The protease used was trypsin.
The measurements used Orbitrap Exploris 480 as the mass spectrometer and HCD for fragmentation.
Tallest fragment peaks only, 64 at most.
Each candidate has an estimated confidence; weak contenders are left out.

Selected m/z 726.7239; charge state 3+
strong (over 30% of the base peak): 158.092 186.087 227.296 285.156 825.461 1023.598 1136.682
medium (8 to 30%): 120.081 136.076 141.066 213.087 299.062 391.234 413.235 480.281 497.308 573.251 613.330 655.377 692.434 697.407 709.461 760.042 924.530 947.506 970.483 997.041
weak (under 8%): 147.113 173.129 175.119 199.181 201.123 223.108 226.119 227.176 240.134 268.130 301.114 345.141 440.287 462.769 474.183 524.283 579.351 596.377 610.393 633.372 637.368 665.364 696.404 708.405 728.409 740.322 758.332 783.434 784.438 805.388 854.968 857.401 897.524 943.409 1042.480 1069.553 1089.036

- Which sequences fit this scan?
  NAVGQDTQEVIVVPHSLPFK
Estimated confidence: secure, 99%

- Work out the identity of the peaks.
  120.08 = imm(F) | 147.11 = y1 | 158.09 = a2 | 173.13 = internal SL-CO | 186.09 = b2 | 201.12 = internal SL | 268.13 = b3-NH3 | 285.16 = b3 | 301.11 = internal GQD | 345.14 = internal QDT | 391.23 = y3 | 413.24 = y7++ | 462.77 = y8++ | 474.18 = internal DTQE | 728.41 = y6 | 825.46 = y7 | 854.97 = y15++ | 924.53 = y8 | 943.41 = b9 | 947.51 = y17++ | 997.04 = y18++ | 1023.60 = y9 | 1042.48 = b10 | 1136.68 = y10

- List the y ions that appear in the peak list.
  y1, y3, y6, y7, y8, y9, y10, y15, y17 and y18.

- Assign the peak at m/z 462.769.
  m/z 462.769 corresponds to y8++, i.e. the last 8 residues (VPHSLPFK), charge 2+.

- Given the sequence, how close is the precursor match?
  A theoretical m/z of 726.7233 puts the error at +0.8 ppm.

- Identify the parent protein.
  Platelet-derived growth factor receptor beta (PDGFRB, P09619), residues 512 to 531.